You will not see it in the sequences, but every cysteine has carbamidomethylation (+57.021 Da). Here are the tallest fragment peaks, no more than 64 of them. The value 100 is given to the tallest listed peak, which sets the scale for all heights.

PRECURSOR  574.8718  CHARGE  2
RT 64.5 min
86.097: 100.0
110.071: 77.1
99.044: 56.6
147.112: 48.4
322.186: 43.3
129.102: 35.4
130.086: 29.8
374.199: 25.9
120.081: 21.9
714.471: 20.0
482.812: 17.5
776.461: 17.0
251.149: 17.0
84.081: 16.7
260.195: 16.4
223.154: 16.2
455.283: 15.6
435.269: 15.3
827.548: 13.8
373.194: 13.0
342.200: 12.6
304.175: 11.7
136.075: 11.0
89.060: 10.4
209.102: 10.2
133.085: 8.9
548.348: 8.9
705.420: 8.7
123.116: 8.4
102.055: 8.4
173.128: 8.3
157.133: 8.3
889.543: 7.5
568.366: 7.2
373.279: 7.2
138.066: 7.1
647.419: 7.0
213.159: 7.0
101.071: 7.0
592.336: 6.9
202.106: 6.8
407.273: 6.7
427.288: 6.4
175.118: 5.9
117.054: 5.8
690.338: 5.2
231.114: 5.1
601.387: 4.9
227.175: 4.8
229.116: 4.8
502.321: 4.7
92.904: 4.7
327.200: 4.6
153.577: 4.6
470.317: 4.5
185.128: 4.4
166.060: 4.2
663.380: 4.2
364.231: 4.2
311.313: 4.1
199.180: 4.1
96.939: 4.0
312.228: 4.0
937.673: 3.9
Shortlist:
  LAHLLVELIK: near certain
Mods: none; Formula: C55H97N13O13; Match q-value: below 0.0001; From protein: Transcriptional regulator (NITMOv2_4136, A0A0K2GHS5); Position in protein: 160-169; Protein's organism: Nitrospira moscoviensis; Measured neutral mass: 1147.729 Da; Order not fixed by the main ion series: L1-A2
Assigned peaks: 84.081 = imm(K-NH3), 86.097 = imm(L/I), 102.055 = imm(E), 110.071 = imm(H), 129.102 = y1-H2O, 130.086 = y1-NH3, 147.112 = y1, 157.133 = a2, 185.128 = b2, 199.180 = LL-CO internal, 209.102 = AH internal, 213.159 = LV internal, 223.154 = HL-CO internal, 227.175 = LL internal, 229.116 = VE internal, 251.149 = HL internal, 260.195 = y2, 304.175 = b3-H2O, 322.186 = b3, 342.200 = LVE internal, 364.231 = HLL internal, 373.279 = y3, 407.273 = a4, 435.269 = b4, 455.283 = LLVE internal, 482.812 = y8^2, 502.321 = y4, 548.348 = b5, 601.387 = y5, 647.419 = b6, 714.471 = y6, 776.461 = b7, 827.548 = y7, 889.543 = b8

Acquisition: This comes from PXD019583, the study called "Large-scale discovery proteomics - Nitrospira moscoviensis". The sample under study is from Nitrospira moscoviensis. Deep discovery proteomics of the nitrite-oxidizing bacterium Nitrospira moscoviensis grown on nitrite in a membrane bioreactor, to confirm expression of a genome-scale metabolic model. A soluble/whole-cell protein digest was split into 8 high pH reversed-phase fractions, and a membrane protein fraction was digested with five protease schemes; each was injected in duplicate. Sample details: run type: fraction series; strain: M-1; genome: NZ_CP011801.1; material: cells; medium: NOB mineral salts medium with nitrite; setting: membrane bioreactor, steady state; extract: soluble protein fraction, high pH reversed-phase fractionated; fraction: high pH fraction 8. The protease used was trypsin. Recorded on Q Exactive.